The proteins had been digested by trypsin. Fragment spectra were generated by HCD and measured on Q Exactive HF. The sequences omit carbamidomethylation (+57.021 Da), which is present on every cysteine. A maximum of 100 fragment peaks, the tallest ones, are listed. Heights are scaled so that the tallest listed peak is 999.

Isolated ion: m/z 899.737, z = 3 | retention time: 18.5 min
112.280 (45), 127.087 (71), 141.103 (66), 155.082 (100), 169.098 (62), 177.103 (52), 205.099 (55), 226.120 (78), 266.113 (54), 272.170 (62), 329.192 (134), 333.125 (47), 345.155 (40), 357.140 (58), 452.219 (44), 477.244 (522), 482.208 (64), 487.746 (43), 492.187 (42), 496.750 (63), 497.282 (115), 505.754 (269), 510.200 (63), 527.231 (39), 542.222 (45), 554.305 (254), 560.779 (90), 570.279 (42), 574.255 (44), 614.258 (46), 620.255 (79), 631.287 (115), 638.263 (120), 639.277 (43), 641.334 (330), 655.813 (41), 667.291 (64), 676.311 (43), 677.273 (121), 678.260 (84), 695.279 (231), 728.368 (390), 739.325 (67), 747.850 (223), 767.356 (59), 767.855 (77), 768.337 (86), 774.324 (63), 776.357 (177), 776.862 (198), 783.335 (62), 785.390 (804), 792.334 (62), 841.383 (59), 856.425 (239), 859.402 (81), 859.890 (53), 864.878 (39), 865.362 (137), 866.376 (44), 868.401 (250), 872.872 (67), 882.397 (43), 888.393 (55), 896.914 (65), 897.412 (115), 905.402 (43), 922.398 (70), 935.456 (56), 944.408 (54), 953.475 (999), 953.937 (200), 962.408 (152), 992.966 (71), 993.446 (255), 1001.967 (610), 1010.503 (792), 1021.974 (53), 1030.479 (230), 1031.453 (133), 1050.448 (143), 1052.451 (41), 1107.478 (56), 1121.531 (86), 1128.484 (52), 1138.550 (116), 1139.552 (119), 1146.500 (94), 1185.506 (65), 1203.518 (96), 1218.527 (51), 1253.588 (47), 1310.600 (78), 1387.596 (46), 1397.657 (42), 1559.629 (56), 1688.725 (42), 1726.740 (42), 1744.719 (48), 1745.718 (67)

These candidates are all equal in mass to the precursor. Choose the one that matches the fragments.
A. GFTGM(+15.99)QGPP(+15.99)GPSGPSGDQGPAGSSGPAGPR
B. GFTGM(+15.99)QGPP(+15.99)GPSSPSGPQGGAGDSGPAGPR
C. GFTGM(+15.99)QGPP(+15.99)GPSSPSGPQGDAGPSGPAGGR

(A)

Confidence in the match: 0.90
Ion assignments: 127.087 = int. GP-CO | 141.103 = int. PA-CO | 155.082 = int. GP | 169.098 = int. PA | 177.103 = a2 | 205.099 = b2 | 226.120 = int. GPA | 272.170 = y2 | 329.192 = y3 | 333.125 = int. GM(+15.99)Q | 345.155 = b4-H2O | 357.140 = int. PSGD | 477.244 = y11++ | 482.208 = a5 | 492.187 = b5-H2O | 496.750 = y12-H2O++ | 497.282 = y5 | 505.754 = y12++ | 510.200 = b5 | 542.222 = int. PSGDQG | 554.305 = y6 | 560.779 = y13-H2O++ | 620.255 = b6-H2O | 631.287 = b7-CH4SO | 638.263 = b6 | 641.334 = y7 | 655.813 = y15++ | 667.291 = a7 | 677.273 = b7-H2O | 678.260 = b7-NH3 | 695.279 = b7 | 728.368 = y8 | 739.325 = y17-NH3++ | 747.850 = y17++ | 767.356 = y18-H2O++ | 767.855 = y18-NH3++ | 774.324 = b8-H2O | 776.357 = y18++ | 776.862 = y18++ isotope | 785.390 = y9 | 792.334 = b8 | 841.383 = b9-CH4SO | 856.425 = y10 | 859.402 = y20-H2O++ | 859.890 = y20-NH3++ | 868.401 = y20++ | 888.393 = y21-NH3++ | 896.914 = y21++ | 897.412 = y21++ isotope | 935.456 = y11-H2O | 944.408 = b10-H2O | 953.475 = y11 | 962.408 = b10 | 992.966 = y23-H2O++ | 993.446 = y23-NH3++ | 1001.967 = y23++ | 1010.503 = y12 | 1021.974 = y24-NH3++ | 1030.479 = y24++ | 1121.531 = y13-NH3 | 1128.484 = b12-H2O | 1138.550 = y13 | 1139.552 = y13 isotope | 1146.500 = b12 | 1185.506 = b13-H2O | 1203.518 = b13 | 1253.588 = y14 | 1310.600 = y15 | 1387.596 = b15 | 1397.657 = y16 | 1559.629 = b17 | 1726.740 = b19-H2O | 1744.719 = b19 | 1745.718 = b19 isotope